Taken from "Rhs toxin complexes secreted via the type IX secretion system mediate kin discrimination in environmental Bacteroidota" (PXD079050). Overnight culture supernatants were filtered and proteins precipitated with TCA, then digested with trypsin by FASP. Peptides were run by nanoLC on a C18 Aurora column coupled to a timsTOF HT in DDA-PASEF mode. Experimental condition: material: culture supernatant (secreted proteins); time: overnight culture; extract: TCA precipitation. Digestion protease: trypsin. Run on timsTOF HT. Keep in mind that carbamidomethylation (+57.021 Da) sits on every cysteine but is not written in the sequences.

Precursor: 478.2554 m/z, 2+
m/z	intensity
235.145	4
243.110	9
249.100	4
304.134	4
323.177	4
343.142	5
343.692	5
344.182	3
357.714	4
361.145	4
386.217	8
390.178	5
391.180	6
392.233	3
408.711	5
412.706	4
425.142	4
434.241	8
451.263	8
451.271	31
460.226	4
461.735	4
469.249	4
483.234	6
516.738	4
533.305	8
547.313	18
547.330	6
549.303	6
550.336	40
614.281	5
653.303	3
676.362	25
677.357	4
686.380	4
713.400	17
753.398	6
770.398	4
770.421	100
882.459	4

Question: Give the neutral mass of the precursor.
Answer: By the relation M = (m/z − 1.00728) × 2, M is 954.496 Da.

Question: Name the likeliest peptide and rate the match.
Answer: GQGYVYLR (very high)

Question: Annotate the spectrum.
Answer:
243.110	b(3)
434.241	y(3)-NH3
451.263	y(3)
469.249	parent-H2O(2+)
533.305	y(4)-NH3
550.336	y(4)
713.400	y(5)
753.398	y(6)-NH3
770.421	y(6)